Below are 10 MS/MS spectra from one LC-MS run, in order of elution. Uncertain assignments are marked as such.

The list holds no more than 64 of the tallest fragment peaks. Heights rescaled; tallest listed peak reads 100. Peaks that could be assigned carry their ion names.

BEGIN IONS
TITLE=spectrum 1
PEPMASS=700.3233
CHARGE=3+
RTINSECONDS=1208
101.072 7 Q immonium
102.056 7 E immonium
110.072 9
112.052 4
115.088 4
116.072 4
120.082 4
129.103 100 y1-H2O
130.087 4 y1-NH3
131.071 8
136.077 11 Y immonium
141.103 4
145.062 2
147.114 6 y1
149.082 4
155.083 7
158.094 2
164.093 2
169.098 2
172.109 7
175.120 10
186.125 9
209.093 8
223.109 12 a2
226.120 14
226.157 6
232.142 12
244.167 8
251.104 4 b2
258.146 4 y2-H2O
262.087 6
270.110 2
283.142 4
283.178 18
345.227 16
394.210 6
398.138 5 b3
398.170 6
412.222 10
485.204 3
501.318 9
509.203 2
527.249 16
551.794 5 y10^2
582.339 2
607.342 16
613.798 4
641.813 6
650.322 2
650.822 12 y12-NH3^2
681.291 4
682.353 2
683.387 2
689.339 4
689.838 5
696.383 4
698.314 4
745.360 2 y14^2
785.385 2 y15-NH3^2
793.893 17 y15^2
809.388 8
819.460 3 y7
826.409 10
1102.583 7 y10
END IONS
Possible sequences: {"SYM(ox)NPGDQSPADSNKTLEK as its M+1 isotope": "90%"}

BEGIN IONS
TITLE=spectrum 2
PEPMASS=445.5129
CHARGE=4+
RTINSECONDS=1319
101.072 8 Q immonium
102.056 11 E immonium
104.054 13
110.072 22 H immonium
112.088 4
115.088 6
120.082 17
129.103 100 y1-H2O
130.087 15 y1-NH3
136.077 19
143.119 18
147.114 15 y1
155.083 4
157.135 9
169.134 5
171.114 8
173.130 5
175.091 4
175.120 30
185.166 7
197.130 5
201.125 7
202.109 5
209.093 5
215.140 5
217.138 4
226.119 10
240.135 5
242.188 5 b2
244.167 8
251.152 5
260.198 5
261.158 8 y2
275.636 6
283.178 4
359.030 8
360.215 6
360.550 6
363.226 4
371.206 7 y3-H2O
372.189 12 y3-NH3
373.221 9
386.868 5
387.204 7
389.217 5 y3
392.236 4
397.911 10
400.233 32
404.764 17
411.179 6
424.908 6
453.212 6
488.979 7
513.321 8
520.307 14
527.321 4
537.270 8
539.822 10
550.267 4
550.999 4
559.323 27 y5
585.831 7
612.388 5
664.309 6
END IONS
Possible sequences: {"LKEIHEKEVLGLQNK as its M+1 isotope": "90%"}

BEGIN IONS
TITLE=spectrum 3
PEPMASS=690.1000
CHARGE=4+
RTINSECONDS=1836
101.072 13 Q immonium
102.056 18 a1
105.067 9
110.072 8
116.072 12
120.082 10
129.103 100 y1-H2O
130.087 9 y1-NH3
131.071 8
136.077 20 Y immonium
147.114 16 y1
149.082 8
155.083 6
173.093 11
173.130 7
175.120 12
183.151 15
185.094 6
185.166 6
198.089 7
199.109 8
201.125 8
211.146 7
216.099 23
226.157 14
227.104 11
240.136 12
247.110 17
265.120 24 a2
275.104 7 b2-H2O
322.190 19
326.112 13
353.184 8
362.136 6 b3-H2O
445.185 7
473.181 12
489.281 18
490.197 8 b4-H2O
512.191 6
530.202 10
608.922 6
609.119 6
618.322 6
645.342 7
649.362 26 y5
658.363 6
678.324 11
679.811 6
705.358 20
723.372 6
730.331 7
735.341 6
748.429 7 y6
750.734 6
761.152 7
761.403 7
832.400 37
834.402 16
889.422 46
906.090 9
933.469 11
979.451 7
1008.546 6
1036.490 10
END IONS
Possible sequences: {"EYSQMQQQNTQKVEASKVPEYIK as its M+1 isotope": "55%", "anything else": "45%"}

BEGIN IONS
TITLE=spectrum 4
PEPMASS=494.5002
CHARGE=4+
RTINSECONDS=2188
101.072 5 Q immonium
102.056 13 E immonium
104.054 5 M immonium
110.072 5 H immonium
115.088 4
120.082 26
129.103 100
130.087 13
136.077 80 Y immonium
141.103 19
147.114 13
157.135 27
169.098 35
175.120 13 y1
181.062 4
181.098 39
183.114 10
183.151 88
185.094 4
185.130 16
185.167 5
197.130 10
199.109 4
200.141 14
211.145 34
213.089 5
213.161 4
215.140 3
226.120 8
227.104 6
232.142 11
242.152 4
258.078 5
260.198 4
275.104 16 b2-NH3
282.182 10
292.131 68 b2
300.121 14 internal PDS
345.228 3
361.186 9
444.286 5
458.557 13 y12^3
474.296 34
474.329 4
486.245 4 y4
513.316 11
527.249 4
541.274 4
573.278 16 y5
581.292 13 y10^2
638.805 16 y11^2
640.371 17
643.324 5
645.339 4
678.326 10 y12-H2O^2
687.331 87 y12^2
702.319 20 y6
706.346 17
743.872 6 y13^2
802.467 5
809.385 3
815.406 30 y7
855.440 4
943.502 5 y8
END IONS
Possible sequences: {"YQVPLPDSMKLESSHSR as its M+1 isotope": "99%"}

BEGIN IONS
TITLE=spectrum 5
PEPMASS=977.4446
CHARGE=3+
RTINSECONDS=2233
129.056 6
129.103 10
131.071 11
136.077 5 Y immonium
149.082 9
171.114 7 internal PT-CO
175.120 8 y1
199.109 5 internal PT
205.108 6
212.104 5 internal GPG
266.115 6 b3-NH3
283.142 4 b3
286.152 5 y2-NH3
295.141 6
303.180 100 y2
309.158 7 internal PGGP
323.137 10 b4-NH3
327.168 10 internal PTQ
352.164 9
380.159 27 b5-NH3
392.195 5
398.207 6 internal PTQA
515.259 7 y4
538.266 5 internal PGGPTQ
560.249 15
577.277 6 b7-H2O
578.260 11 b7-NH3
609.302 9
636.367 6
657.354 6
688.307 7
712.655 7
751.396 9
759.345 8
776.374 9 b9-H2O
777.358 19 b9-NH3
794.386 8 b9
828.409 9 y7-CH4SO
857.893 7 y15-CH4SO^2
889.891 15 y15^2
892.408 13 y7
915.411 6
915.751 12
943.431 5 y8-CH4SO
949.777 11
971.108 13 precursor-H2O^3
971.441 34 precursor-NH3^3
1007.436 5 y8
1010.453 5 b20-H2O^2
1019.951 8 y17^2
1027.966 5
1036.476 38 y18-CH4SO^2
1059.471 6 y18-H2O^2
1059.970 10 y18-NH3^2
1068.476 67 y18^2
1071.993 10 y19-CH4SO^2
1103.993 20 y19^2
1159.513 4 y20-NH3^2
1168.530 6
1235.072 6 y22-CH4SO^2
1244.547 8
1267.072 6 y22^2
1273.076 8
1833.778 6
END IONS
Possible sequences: {"QGPGGPTQAPPYPGMNRTDDMM(ox)VPDQR as its M+1 isotope": "55%", "QGPGGPTQAPPYPGMNRTDDM(ox)MVPDQR as its M+1 isotope": "30%"}
Localization is not certain.

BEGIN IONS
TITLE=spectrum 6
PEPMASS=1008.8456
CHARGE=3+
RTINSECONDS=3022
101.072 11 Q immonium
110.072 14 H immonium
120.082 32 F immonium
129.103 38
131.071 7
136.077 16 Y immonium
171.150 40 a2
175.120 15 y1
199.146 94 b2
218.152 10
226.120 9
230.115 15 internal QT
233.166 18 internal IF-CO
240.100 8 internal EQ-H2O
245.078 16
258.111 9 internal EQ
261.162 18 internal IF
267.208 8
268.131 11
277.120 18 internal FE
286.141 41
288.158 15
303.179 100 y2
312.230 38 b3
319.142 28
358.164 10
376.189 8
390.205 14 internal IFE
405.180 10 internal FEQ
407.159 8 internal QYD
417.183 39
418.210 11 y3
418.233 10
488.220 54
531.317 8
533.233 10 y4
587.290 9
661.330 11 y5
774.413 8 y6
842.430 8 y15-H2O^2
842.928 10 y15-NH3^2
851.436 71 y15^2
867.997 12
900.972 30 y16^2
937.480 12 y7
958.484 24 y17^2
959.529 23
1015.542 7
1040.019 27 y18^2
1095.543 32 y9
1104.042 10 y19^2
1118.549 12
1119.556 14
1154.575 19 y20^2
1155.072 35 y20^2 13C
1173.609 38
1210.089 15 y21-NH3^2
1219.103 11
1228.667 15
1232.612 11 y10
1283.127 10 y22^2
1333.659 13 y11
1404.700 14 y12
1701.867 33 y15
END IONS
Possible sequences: {"VVIFEQTQYDVPSLATHSAYLKDDQR as its M+1 isotope": "90%", "VVIFEQ(deam)TQYDVPSLATHSAYLKDDQR": "5%"}
Either deamidation, or the instrument picked a heavier isotope.

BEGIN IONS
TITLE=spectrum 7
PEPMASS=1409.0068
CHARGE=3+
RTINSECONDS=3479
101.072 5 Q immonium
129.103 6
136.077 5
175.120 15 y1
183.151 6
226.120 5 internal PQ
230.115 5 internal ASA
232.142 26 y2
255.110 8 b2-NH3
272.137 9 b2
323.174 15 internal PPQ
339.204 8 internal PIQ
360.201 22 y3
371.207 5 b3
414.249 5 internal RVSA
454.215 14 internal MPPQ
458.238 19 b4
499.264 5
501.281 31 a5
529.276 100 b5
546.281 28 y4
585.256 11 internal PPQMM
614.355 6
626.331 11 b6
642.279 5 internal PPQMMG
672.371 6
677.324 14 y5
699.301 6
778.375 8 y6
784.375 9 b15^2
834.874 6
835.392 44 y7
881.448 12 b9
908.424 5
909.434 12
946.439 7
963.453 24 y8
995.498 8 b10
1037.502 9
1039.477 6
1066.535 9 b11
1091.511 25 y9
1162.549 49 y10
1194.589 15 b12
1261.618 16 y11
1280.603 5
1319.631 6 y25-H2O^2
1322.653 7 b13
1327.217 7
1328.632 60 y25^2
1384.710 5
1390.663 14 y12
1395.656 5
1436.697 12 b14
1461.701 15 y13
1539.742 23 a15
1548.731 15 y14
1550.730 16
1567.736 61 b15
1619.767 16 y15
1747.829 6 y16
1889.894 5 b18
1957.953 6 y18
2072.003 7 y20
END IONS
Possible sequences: {"DRVSAPPGTNAQQNMPPQMMGGPIQASAEVAQQGTMWQGR as its M+2 isotope": "99%"}

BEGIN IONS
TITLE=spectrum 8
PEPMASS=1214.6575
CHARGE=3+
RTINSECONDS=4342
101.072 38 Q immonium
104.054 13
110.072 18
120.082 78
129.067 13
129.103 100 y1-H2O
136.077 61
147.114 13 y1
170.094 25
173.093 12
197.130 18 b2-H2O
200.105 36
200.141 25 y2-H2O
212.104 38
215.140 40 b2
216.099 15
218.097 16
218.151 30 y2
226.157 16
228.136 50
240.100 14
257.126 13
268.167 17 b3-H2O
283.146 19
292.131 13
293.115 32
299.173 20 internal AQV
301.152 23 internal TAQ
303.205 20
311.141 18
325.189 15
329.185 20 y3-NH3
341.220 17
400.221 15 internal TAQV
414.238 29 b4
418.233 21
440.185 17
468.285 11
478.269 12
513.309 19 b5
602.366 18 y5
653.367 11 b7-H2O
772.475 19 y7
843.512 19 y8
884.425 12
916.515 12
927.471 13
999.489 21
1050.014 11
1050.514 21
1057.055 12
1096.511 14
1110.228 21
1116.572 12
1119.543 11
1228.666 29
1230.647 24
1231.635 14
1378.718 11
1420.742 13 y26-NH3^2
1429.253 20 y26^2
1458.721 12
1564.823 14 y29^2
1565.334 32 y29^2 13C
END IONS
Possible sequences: {"LTAQVASLTSELTTLNATIQQQDQELAGLKQQAK as its M+1 isotope": "50%", "LTAQVASLTSELTTLN(deam)ATIQQQDQELAGLKQQAK": "25%", "anything else": "25%"}

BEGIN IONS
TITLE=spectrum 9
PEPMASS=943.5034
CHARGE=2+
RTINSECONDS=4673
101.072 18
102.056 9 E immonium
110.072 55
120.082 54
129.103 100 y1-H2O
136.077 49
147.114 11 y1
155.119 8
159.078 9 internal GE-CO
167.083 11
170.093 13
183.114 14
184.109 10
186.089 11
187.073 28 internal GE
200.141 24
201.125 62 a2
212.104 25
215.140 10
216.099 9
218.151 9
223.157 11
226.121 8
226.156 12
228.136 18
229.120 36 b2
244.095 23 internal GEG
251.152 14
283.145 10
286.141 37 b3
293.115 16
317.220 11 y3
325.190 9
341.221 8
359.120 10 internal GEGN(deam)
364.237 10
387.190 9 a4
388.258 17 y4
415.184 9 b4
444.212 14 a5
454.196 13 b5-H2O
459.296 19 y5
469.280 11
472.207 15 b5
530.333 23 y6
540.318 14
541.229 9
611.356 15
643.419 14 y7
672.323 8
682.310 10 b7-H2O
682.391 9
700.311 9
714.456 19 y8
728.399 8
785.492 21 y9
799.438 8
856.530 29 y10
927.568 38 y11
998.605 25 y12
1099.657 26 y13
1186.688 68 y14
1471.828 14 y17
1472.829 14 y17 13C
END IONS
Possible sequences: {"DIGEGN(deam)LSTAAAAALAAAAVK": "95%"}

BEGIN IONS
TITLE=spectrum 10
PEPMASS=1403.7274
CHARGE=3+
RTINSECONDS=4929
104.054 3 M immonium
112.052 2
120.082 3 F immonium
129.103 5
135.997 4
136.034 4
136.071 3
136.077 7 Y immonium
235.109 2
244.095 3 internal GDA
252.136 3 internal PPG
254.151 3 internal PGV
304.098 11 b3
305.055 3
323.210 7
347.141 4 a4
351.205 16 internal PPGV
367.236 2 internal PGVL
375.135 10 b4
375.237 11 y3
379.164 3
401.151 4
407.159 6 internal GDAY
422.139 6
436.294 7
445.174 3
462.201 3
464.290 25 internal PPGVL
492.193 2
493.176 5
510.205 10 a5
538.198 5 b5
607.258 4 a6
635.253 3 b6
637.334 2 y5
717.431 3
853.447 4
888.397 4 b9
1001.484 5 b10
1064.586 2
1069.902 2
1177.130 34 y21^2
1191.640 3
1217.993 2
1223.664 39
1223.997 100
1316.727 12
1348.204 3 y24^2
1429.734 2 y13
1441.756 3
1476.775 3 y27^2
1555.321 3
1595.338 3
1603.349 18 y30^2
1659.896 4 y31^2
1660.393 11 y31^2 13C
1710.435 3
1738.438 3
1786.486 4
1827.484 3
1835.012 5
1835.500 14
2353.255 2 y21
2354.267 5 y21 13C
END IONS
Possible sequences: {"MGDAYPPGVLPGVASVLNDPELSEVIRPTPTGIPEFDLSR as its M+3 isotope": "90%"}

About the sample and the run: Derived from Homo sapiens. The study identifies chromatin-bound proteins interacting with ARID1A, BRG1 and estrogen receptor alpha in MCF7 breast cancer cells, and with estrogen receptor alpha in ER-positive patient-derived xenografts, using RIME (rapid immunoprecipitation mass spectrometry of endogenous proteins). IgG pull-downs serve as controls, and xenograft samples were quantified by TMT-multiplexed qPLEX-RIME. Sample details: treatment: BRG1 immunoprecipitation; extract: chromatin-bound proteins (RIME); method: Q Exactive HF, data-dependent MS2, label-free. The proteins had been digested by trypsin. Method used for fragmentation: HCD.